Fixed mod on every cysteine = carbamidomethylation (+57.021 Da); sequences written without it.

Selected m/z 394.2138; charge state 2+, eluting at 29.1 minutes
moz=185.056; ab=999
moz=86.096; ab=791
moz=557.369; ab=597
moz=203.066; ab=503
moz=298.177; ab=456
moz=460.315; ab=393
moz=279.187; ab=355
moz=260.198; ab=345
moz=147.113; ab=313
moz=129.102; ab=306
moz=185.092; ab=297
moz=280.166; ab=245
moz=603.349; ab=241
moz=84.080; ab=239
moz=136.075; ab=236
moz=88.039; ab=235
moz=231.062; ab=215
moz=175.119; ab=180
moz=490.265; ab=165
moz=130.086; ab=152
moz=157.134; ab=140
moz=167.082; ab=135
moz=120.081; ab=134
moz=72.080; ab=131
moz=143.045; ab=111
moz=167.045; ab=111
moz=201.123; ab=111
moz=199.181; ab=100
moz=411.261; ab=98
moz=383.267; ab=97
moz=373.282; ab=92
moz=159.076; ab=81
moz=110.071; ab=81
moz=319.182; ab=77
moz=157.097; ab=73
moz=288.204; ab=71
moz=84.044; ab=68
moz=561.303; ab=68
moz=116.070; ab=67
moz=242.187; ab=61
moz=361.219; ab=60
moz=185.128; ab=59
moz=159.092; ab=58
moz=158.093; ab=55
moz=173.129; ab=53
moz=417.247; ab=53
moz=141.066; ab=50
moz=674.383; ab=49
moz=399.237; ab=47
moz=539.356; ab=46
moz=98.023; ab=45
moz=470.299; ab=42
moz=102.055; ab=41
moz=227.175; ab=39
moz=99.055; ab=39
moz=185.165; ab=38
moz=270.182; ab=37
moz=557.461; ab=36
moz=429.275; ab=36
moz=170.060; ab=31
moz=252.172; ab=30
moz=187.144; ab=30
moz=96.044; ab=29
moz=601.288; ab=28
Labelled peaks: 147.113 is y1 +K; 260.198 is y2 +L; 373.282 is y3 +I; 460.315 is y4 +S; 557.369 is y5 +P; 279.187 is y5²⁺; 231.062 is b2 +DD; 129.102 is y1-H2O; 130.086 is y1-NH3; 242.187 is y2-H2O; 539.356 is y5-H2O; 270.182 is y5-H2O²⁺; 88.039 is a1; 203.066 is a2; 280.166 is internal PSI-H2O; 298.177 is internal PSI; 411.261 is internal PSIL; 84.080 is immonium K-NH3; 86.096 is immonium L/I
Best match: DDPSILK (very strong)
Modified residues: none | Elemental formula: C34H58N8O13 | Matched intensity: 54% | Bond coverage: 5 of 6 | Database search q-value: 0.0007 | Protein's organism: Toxoplasma gondii | Observed mass: 786.413 Da | Stretches of unproven order: none

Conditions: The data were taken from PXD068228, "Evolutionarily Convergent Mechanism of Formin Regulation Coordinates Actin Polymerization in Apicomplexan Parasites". Species of origin: Toxoplasma gondii ME49. Sample details: strain: ME49; extract: in-gel tryptic digest. Cleavage enzyme: trypsin. For these measurements the instrument was Orbitrap Eclipse.